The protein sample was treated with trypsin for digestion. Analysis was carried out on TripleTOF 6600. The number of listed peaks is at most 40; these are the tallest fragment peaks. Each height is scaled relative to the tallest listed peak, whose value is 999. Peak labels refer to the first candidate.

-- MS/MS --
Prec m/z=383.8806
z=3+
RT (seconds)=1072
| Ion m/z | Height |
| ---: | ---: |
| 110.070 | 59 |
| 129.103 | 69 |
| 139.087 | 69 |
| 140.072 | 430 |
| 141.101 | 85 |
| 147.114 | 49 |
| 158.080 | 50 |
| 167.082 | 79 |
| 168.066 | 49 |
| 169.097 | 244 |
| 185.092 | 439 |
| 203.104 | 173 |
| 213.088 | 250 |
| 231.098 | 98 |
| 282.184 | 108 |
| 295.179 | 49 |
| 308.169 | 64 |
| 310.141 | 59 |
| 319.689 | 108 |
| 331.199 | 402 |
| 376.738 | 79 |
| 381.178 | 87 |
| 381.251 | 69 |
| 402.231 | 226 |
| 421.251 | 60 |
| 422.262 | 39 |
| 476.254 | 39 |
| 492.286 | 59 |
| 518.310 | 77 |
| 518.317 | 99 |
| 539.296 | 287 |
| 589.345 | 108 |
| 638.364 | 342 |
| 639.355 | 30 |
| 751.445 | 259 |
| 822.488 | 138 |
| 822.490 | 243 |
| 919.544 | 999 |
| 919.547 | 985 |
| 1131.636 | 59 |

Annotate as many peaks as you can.
147.114	y1 +K
331.199	y3 +PS
402.231	y4 +A
539.296	y5 +H
638.364	y6 +V
319.689	y6(2+)
751.445	y7 +I
822.488	y8 +A
919.544	y9 +P
231.098	b2 +ET
129.103	y1-H2O
213.088	b2-H2O
310.141	b3-H2O
381.178	b4-H2O
203.104	a2
167.082	internal PS-H2O
169.097	internal PA
185.092	internal PS
282.184	internal PAI
381.251	internal PAIV
518.310	internal PAIVH
589.345	internal PAIVHA
110.070	imm. H

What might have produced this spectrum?
ETPAIVHAPSK
Confidence: confident

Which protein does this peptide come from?
Vicilin-like seed storage protein At2g18540 (LOC101506263, A0A1S2YZ56), residues 253 to 263.

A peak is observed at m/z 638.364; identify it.
m/z 638.364 is labelled y6, which refers to the last 6 residues (VHAPSK), charge 1+.